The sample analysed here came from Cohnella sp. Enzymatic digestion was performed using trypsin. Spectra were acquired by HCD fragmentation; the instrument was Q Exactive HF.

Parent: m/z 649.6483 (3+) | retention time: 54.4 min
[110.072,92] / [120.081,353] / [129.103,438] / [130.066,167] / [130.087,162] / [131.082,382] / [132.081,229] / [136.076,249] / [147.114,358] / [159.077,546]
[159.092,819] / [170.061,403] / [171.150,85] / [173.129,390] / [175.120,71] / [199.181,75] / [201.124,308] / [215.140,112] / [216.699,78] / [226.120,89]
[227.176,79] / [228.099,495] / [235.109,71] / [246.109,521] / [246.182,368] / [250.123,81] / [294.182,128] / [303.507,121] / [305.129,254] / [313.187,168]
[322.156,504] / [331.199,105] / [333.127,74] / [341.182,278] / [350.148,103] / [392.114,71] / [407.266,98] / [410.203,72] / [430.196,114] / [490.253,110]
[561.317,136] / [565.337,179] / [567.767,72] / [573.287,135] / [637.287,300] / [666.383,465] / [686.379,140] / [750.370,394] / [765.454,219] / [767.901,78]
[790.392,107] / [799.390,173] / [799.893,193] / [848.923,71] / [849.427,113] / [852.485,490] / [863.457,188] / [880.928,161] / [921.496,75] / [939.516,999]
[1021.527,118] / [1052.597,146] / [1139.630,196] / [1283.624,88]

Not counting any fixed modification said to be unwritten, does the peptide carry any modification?
Yes, it carries oxidation on M12.

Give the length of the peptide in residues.
16 residues.

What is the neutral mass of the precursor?
1945.923 Da, from (m/z − 1.00728) × 3.

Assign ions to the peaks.
147.11 = y1 +K, 246.18 = y2 +V, 490.25 = y4 +ED, 637.29 = y5 +M[Oxidation], 750.37 = y6 +L, 863.46 = y7 +L, 1021.53 = y9 +GT, 1283.62 = y11 +DF, 799.39 = y14^2+ +ADK, 880.93 = y15^2+ +Y, 350.15 = b2 +WY, 129.10 = y1-H2O, 130.09 = y1-NH3, 573.29 = y5-CH4SO, 790.39 = y14-H2O^2+, 848.92 = y15-CH4SO^2+, 322.16 = a2, 392.11 = internal M[Oxidation]ED, 430.20 = internal ADKD, 120.08 = imm(F), 136.08 = imm(Y), 159.09 = imm(W), 799.89 = y14^2+ isotope, 849.43 = y15-CH4SO^2+ isotope

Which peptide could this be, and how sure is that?
WYADKDFGTLLM[Oxidation]EDVK
Confidence in the match: 99%

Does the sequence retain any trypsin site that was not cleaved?
1 skipped, after K5.

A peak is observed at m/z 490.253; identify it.
m/z 490.253 is y4: the last 4 residues (EDVK), charge 1+.

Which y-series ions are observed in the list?
y1, y2, y4, y5, y6, y7, y9, y11, y14 and y15.

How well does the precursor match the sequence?
Theory gives m/z 649.6450; the error is then +5.1 ppm.